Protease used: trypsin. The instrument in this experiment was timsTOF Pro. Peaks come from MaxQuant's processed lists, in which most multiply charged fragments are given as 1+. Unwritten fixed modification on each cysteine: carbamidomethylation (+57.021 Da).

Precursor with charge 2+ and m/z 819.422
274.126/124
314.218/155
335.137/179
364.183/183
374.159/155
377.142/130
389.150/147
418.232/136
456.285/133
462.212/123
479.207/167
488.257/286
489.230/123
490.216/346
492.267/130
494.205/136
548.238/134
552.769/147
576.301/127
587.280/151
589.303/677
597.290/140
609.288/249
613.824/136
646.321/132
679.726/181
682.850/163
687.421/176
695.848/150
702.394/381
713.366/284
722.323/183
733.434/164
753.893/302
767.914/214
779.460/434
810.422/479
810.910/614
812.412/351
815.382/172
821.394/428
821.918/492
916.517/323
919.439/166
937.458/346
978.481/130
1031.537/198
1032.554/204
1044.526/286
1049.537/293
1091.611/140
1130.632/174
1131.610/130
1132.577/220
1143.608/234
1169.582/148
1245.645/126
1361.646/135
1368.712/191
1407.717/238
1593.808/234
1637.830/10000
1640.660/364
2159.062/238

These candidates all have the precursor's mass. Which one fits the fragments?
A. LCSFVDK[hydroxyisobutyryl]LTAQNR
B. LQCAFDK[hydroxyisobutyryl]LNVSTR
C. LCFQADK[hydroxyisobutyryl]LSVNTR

A, sequence LCSFVDK[hydroxyisobutyryl]LTAQNR.

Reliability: 0.90
Peaks accounted for: 488.26: y4, 589.30: y5, 702.39: y6, 916.52: y7, 1031.54: y8, 1130.63: y9, 682.85: y11++, 274.13: b2, 722.32: b6, 1049.54: b8, 490.22: b4-H2O, 919.44: b7-NH3, 1132.58: b9-H2O, 810.42: precursor-H2O++, 810.91: precursor-NH3++, 1637.83: precursor